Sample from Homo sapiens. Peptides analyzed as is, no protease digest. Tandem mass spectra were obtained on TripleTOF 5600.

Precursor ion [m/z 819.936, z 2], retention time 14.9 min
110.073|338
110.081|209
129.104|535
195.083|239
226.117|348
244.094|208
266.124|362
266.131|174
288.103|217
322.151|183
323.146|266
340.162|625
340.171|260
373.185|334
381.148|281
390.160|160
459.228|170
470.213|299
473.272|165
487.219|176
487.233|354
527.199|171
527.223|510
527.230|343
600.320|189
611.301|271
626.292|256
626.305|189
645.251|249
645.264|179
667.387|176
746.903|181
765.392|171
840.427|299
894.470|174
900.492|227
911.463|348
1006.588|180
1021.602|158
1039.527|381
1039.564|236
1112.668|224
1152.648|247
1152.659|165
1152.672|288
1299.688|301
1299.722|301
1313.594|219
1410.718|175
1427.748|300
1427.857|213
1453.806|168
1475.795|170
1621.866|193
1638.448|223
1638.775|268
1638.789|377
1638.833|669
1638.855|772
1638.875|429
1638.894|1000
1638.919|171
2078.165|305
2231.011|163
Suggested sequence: NPQFIKATIVHQDQ
Estimated confidence: confident, 99%
Close rivals: none
Share of listed intensity explained: 41% | Bond coverage: 11 of 13 | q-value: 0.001 | Protein match: Semaphorin-7A (SEMA7A, O75326) | Protein's organism: Homo sapiens
Peak assignments: immonium H (110.073), b2-NH3 (195.083), y2-H2O (244.094), b3-H2O (322.151), b3-NH3 (323.146), b3 (340.162), int PQF (373.185), int HQD (381.148), y3 (390.160), b4-NH3 (470.213), b4 (487.233), y4 (527.223), b5 (600.320), y5 (626.292), b13²⁺ (746.903), y7 (840.427), b8 (900.492), y8 (911.463), y9 (1039.564), b10 (1112.668), y10 (1152.648), y11 (1299.722), y12-NH3 (1410.718), y12 (1427.748), b13-NH3 (1475.795), p (1638.875)